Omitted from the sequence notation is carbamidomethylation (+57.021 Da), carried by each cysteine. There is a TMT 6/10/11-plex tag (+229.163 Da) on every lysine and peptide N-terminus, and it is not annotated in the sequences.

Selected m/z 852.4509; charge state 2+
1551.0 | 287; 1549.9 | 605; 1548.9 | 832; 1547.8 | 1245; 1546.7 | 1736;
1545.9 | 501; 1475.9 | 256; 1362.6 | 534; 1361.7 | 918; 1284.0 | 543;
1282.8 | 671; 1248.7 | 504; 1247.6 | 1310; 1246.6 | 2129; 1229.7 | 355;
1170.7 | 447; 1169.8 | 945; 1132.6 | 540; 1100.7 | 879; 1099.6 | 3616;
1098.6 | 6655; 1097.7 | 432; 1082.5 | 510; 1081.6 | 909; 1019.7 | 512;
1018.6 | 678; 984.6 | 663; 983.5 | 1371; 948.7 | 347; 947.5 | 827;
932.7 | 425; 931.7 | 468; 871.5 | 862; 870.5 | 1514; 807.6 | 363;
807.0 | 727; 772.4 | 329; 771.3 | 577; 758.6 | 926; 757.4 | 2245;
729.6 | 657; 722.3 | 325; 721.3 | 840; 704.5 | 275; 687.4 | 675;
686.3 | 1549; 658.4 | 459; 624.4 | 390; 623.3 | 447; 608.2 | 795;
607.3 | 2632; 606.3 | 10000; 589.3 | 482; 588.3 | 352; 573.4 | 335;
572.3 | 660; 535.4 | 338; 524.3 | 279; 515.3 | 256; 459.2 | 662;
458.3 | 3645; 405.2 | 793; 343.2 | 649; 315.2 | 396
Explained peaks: 315.2 a1, 343.2 b1, 405.2 y3-NH3, 458.3 b2, 459.2 b2 M+1, 572.3 b3, 573.4 b3 M+1, 588.3 y5-H2O, 589.3 y5-NH3, 606.3 y5, 607.3 y5 M+1, 658.4 a4, 686.3 b4, 687.4 b4 M+1, 721.3 y6, 722.3 y6 M+1, 757.4 b5, 758.6 b5 M+1, 870.5 b6, 871.5 b6 M+1, 947.5 y8, 948.7 y8 M+1, 983.5 b7, 984.6 b7 M+1, 1018.6 y9, 1019.7 y9 M+1, 1081.6 b8-NH3, 1082.5 b8-NH3 M+1, 1098.6 b8, 1099.6 b8 M+1, 1132.6 y10, 1169.8 b9, 1170.7 b9 M+1, 1229.7 y11-NH3, 1246.6 y11, 1247.6 y11 M+1, 1282.8 b10, 1361.7 y12, 1362.6 y12 M+1
Interpretation: LDNNALLDALCSR [99%]
Molecular formula: C68[13C]4H123N20[15N]O24S; Share of listed intensity explained: 79%; Backbone bonds with an ion: 10 of 12; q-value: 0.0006; Organism: Pelagomonas calceolata; Observed mass: 1702.887 Da; Order taken from the database: C11-R13

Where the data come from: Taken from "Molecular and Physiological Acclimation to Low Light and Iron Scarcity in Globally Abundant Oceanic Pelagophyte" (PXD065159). Origin (species): Pelagomonas calceolata. Sample conditions: strain: CCMP1756; material: cells; medium: Aquil synthetic seawater; mixed conditions: iron replete, deplete and resupply at high and low light, day and night, plus pooled reference; fraction: 4. Enzyme: trypsin. The mass spectrometer used was LTQ Orbitrap Velos, with CID as the fragmentation method. Fragments were measured at unit resolution, so match them within 0.5 m/z.